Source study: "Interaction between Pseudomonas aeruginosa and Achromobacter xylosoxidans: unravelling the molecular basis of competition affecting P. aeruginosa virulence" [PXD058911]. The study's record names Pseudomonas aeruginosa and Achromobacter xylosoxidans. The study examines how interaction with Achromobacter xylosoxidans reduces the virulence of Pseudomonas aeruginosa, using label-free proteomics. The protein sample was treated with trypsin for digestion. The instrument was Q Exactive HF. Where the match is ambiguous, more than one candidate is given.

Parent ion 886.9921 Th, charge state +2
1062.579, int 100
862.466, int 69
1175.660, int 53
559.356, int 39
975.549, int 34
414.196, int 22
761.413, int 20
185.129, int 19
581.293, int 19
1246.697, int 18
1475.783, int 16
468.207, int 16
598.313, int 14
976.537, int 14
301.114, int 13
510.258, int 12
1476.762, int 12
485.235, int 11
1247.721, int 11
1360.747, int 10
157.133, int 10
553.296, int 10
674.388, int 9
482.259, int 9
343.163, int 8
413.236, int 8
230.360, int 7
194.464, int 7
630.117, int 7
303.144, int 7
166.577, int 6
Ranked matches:
  LAIDNALSITSDGLTIR, probability 99%
Mods: none
Chemical formula: C76H133N21O27
Mass error: +0.9 ppm
Share of listed intensity explained: 81%
Protein's organism: Pseudomonas aeruginosa
Observed mass: 1771.970 Da
Order taken from the database: L1-A2, G13-R17
Peak identities:
1062.579, int 100 = y10
862.466, int 69 = y8
1175.660, int 53 = y11
559.356, int 39 = y5
975.549, int 34 = y9
414.196, int 22 = int(AIDN)
761.413, int 20 = y7
185.129, int 19 = b2
581.293, int 19 = b6-NH3
1246.697, int 18 = y12
1475.783, int 16 = y14
468.207, int 16 = none
598.313, int 14 = b6
976.537, int 14 = none
301.114, int 13 = int(DNA)
510.258, int 12 = b5-NH3
1476.762, int 12 = none
485.235, int 11 = none
1247.721, int 11 = none
1360.747, int 10 = y13
157.133, int 10 = a2
553.296, int 10 = none
674.388, int 9 = y6
482.259, int 9 = none
343.163, int 8 = int(IDN)
413.236, int 8 = b4
230.360, int 7 = none
194.464, int 7 = none
630.117, int 7 = none
303.144, int 7 = none
166.577, int 6 = none